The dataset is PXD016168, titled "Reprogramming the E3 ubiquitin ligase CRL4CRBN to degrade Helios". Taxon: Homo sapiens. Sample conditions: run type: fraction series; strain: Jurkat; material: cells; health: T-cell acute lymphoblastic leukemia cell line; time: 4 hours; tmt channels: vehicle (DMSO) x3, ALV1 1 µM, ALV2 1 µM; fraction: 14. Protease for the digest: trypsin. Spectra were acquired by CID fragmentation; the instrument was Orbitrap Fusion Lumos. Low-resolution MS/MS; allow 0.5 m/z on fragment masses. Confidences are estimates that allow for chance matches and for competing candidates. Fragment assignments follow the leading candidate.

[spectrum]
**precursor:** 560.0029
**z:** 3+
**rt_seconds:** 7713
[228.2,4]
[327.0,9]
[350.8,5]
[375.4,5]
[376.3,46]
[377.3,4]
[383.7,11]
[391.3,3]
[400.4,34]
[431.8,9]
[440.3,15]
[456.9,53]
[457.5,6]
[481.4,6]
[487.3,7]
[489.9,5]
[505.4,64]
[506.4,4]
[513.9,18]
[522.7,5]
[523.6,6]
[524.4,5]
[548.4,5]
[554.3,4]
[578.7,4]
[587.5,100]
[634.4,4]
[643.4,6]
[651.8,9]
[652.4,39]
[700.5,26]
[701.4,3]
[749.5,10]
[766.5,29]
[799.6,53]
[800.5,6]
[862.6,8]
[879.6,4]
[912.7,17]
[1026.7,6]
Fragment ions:
y3²⁺	327.0
b5²⁺	350.8
y1	376.3
y1 iso1	377.3
y4²⁺	383.7
b6²⁺	400.4
y5²⁺ or b2-NH3	440.3
b7²⁺	456.9
y2-H2O	487.3
y6²⁺	489.9
y2	505.4
y2 iso1	506.4
b8²⁺	513.9
b9²⁺	587.5
y3-H2O	634.4
b10²⁺	651.8
y3	652.4
b5	700.5
b5 iso1	701.4
y4-NH3	749.5
y4	766.5
b6	799.6
b6 iso1	800.5
y5-NH3	862.6
y5	879.6
b7	912.7
b8	1026.7
Suggested sequence: [+229.1629]-VQSGVVINFEK[+229.1629] (near certain, 99%)
Modified residues: a TMT 6/10/11-plex tag on the N-terminus and a TMT 6/10/11-plex tag on K11; Molecular formula: C71[13C]8H130N16[15N]2O21; Error: +0.1 ppm; Bonds covered: 6 of 10